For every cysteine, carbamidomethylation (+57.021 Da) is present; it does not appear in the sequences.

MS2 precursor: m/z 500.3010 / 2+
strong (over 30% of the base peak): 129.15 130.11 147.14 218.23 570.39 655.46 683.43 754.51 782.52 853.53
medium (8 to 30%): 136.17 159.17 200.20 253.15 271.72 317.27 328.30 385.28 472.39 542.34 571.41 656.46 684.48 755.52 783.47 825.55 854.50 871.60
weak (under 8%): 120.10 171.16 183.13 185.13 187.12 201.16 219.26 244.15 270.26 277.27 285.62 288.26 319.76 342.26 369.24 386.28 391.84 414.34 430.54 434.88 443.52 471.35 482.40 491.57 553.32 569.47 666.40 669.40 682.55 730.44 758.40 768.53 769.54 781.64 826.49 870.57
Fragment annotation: y1 +K at 147.14 | y2 +A at 218.23 | y3 +V at 317.27 | y7 at 730.44 | b2 +IR at 270.26 | b3 +D at 385.28 | b5 +NA at 570.39 | b6 +I at 683.43 | b7 +V at 782.52 | b8 +A at 853.53 | y1-18 at 129.15 | y2-18 at 200.20 | b2-17 at 253.15 | b5-17 at 553.32 | b6-17 at 666.40 | a4 at 471.35 | a5 at 542.34 | a8 at 825.55 | b5 M+1 at 571.41 | b6 M+1 at 684.48 | b7 M+1 at 783.47 | b8 M+1 at 854.50
Leading candidate: IRDNAIVAK [0.99]
Modifications: none
Molecular formula: C43H78N14O13
Error: +0.2 ppm
Share of listed intensity explained: 64%
Backbone bonds with an ion: 6 of 8
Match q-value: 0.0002
From protein: Large ribosomal subunit protein bL17 (rplQ, P57565)
Position in protein: 70-78
Observed mass: 998.587 Da
Order not shown by the fragments: I1-R2, N4-A5

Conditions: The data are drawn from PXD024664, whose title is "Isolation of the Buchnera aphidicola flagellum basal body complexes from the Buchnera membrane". The biological material was derived from Buchnera aphidicola str. APS (Acyrthosiphon pisum). Sample details: strain: APS (symbiont of Acyrthosiphon pisum); material: Buchnera cells isolated from pea aphids; host: Acyrthosiphon pisum line LSR1, 4th instar. The protein sample was treated with trypsin for digestion. Spectra were acquired on Orbitrap Fusion. Fragment tolerance: 0.5 m/z.